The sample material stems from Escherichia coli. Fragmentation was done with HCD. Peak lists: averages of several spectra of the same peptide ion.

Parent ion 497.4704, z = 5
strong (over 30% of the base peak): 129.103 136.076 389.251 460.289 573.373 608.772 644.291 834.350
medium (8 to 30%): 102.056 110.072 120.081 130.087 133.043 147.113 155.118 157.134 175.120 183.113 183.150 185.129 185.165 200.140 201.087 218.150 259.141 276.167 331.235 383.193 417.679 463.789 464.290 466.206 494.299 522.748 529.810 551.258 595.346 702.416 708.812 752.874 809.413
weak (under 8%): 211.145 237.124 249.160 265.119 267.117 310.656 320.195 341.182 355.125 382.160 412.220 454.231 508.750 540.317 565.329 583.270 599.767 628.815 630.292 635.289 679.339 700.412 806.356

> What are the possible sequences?
KAPDKNIVIFTHNHC(+57.02)LTYIAK (prob. 0.99)

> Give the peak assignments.
  110.072 imm H
  120.081 imm F
  129.103 y1-H2O
  130.087 y1-NH3
  133.043 imm C(cam)
  136.076 imm Y
  147.113 y1
  183.113 b2-NH3
  200.140 b2
  218.150 y2
  331.235 y3
  341.182 internal PDK
  412.220 b4
  494.299 y4
  540.317 b5
  595.346 y5
  628.815 y10++
  679.339 y11++
  752.874 y12++
  809.413 y13++